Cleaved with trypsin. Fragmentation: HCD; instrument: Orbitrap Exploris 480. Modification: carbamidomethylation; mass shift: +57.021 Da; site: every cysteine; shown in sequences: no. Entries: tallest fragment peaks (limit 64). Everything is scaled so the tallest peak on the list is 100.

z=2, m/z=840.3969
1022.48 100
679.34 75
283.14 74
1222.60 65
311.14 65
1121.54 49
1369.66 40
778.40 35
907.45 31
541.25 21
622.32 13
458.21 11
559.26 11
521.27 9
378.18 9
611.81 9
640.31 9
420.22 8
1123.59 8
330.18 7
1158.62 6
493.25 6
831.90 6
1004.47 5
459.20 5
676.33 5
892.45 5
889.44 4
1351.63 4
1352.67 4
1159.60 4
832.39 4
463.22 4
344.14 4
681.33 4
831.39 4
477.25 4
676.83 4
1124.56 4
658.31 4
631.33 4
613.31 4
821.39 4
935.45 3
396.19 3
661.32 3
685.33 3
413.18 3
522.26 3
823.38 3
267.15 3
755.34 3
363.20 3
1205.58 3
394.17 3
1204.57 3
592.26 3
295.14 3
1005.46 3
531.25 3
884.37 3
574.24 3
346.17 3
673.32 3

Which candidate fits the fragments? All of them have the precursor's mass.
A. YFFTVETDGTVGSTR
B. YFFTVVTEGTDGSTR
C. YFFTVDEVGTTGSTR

Answer: C (YFFTVDEVGTTGSTR). Matched b and y ions by option: 12 for A, 12 for B and 15 for C.

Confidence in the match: high, 99%
Peak assignments:
- y3, 363.20
- y4, 420.22
- y5, 521.27
- y6, 622.32
- y7, 679.34
- y8, 778.40
- y9, 907.45
- y10, 1022.48
- y11, 1121.54
- y12, 1222.60
- y13, 1369.66
- y13 2+, 685.33
- b2, 311.14
- b3, 458.21
- b4, 559.26
- y3-NH3, 346.17
- y7-H2O, 661.32
- y9-H2O, 889.44
- y10-H2O, 1004.47
- y10-NH3, 1005.46
- y12-H2O, 1204.57
- y13-H2O 2+, 676.33
- y13-NH3 2+, 676.83
- b4-H2O, 541.25
- b5-H2O, 640.31
- b6-H2O, 755.34
- a2, 283.14
- parent-H2O 2+, 831.39
- int. FF-CO, 267.15
- int. FF, 295.14
- int. VDE, 344.14
- int. FTVD, 463.22
- parent-H2O 2+ iso1, 831.90
- y12-H2O iso1, 1205.58